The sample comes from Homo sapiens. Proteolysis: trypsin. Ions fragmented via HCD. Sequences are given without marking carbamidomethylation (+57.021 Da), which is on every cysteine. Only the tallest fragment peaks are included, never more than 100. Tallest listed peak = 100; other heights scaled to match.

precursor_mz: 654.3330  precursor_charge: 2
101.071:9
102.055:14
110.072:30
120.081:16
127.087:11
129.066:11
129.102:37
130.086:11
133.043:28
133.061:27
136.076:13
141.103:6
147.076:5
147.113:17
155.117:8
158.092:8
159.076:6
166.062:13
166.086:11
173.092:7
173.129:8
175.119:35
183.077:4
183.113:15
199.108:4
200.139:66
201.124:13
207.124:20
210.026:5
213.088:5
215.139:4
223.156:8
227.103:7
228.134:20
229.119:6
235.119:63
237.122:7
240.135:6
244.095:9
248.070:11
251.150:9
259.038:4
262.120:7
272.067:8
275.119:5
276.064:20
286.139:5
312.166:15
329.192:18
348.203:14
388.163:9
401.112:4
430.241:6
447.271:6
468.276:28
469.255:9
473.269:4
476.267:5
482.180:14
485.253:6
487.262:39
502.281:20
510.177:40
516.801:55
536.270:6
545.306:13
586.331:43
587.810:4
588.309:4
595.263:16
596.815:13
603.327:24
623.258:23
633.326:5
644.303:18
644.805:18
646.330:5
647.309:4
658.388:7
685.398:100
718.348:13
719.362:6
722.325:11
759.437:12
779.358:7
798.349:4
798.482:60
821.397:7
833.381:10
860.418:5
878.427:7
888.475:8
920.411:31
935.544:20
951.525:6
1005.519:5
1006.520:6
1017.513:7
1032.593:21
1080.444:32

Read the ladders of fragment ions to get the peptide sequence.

In neutral form, the 2+ precursor at m/z 654.3330 has a mass of 1306.651 Da.

y ladder from the C-terminus, baseline water + proton = 19.018:
y1 175.119: +156.101 = R
y3 329.192: +154.073 = a gap, perhaps G + P
y4 430.241: +101.049 = T
y5 487.262: +57.021 = G
y6 586.331: +99.069 = V
y7 685.398: +99.067 = V
y8 798.482: +113.084 = L/I
y9 935.544: +137.062 = H
y10 1032.593: +97.049 = P
Intact peptide (MH+) less the final y ion: 275.07 = a gap, perhaps C(+57.02) + D

For the b series, read from the N-terminus and start from a proton (1.007):
b2 276.064: +275.057 = a gap, perhaps C(+57.02) + D
b4 510.177: +234.113 = a gap, perhaps A + Y, or F + S, or H + P
b5 623.258: +113.081 = L/I
b6 722.325: +99.067 = V
b7 821.397: +99.072 = V

These singly charged ions give only part of the sequence: {275.057}PHLVVGT{154.073}R. L is written for L/I.

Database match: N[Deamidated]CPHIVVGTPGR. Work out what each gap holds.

275.057: N[Deamidated]C[Carbamidomethyl], 275.058 by calculation
154.073: PG, 154.074 by calculation
Peptide mass: 1306.645 Da (calculated).

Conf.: 99%
Identified fragments:
110.072	immonium H
133.043	immonium C(cam)
158.092	y1-17
159.076	GT internal
175.119	y1
199.108	TP internal
207.124	PH-28 internal
223.156	HI-28 internal
235.119	PH internal
248.070	a2
251.150	HI internal
259.038	b2-17
276.064	b2
312.166	y3-17
329.192	y3
348.203	PHI internal
430.241	y4
447.271	PHIV internal
468.276	y9^2
469.255	y5-18
482.180	a4
487.262	y5
510.177	b4
516.801	y10^2
586.331	y6
587.810	y11-18^2
588.309	y11-18^2 M+1
595.263	a5
596.815	y11^2
623.258	b5
685.398	y7
722.325	b6
798.482	y8
821.397	b7
935.544	y9
1032.593	y10